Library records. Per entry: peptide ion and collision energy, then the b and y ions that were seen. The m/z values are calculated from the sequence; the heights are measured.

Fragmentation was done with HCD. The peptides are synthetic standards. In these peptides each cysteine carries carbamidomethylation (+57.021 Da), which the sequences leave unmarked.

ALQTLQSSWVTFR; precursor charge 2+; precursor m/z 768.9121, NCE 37
(175.119;38) y1
(185.128;37) b2
(313.187;26) b3
(322.187;16) y2
(398.211;2) y6++
(414.235;19) b4
(423.235;42) y3
(522.303;24) y4
(527.319;2) b5
(708.383;21) y5
(795.415;33) y6
(882.447;85) y7
(1010.505;100) y8
(1123.589;50) y9
(1224.637;59) y10
(1352.696;9) y11

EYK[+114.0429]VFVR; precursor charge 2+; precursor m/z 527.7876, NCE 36
(175.119;35) y1
(274.187;17) y2
(381.735;4) y5++
(391.198;6) b5++
(421.256;91) y3
(463.266;3) y6++
(520.324;100) y4
(535.251;7) b3
(762.462;35) y5
(925.525;4) y6

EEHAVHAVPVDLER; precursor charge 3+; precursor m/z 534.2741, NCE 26
(175.119;3) y1
(259.092;2) b2
(352.162;20) b6++
(364.701;89) y6++
(387.680;66) b7++
(396.151;2) b3
(417.246;7) y3
(437.214;48) b8++
(467.188;2) b4
(518.283;2) y9++
(532.273;12) y4
(566.257;3) b5
(567.817;1) y10++
(592.788;1) b11++
(603.336;3) y11++
(631.341;7) y5
(671.865;6) y12++
(703.316;3) b6
(728.394;100) y6
(774.353;11) b7
(827.462;5) y7
(873.421;13) b8
(898.499;2) y8

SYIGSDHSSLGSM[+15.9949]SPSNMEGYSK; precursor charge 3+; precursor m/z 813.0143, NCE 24
(147.113;6) y1
(234.145;27) y2
(251.103;87) b2
(364.187;19) b3
(397.208;4) y3
(421.208;5) b4
(454.230;18) y4
(506.724;49) y9++
(550.240;15) y10++
(583.272;15) y5
(596.267;14) b12++
(669.785;7) b13++
(713.301;15) b14++
(714.313;9) y6
(752.326;5) y14++
(828.356;9) y7
(862.365;2) b17++
(907.888;4) y17++
(915.388;11) y8
(927.885;8) b18++
(934.390;11) b9
(965.401;13) y18++
(1008.917;11) y19++
(1012.440;76) y9
(1020.917;4) b20++
(1037.428;100) y20++
(1047.474;19) b10
(1093.970;84) y21++
(1099.472;36) y10
(1102.449;6) b21++
(1104.496;16) b11
(1175.502;5) y22++
(1191.528;20) b12
(1246.508;5) y11
(1338.563;5) b13
(1390.561;13) y13
(1425.595;11) b14

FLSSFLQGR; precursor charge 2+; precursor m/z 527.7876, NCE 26
(232.140;4) y2
(261.160;25) b2
(310.679;1) y5++
(348.192;5) b3
(360.199;6) y3
(397.711;2) y7++
(454.253;1) y8++
(473.283;11) y4
(620.352;10) y5
(707.383;15) y6
(794.416;100) y7
(907.500;6) y8

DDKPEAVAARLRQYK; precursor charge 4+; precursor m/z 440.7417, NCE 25
(147.113;2) y1
(231.061;6) b2
(293.129;2) b5++
(328.648;5) b6++
(335.870;3) y8+++
(359.156;1) b3
(368.893;10) y9+++
(392.572;12) y10+++
(467.783;6) y7++
(467.937;100) y12+++
(503.301;58) y8++
(510.635;35) y13+++
(538.618;4) b14+++
(548.978;17) y14+++
(552.835;26) y9++
(585.251;8) b5
(588.354;16) y10++
(652.875;6) y11++
(656.289;16) b6
(701.402;8) y12++
(755.357;1) b7

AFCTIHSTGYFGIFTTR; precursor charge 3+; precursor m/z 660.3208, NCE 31
(175.119;6) y1
(219.113;12) b2
(262.645;4) y4++
(276.167;5) y2
(319.187;1) y5++
(377.214;21) y3
(379.143;5) b3
(421.232;2) y7++
(480.191;1) b4
(524.283;86) y4
(637.367;21) y5
(693.844;17) y12++
(694.388;100) y6
(730.334;7) b6
(750.386;2) y13++
(800.910;5) y14++
(817.366;4) b7
(841.457;38) y7
(880.925;34) y15++
(918.414;4) b8
(954.459;2) y16++
(975.435;20) b9
(1004.520;5) y8
(1061.542;14) y9
(1138.499;27) b10
(1162.589;10) y10
(1249.621;18) y11
(1285.567;2) b11
(1342.589;11) b12
(1386.680;4) y12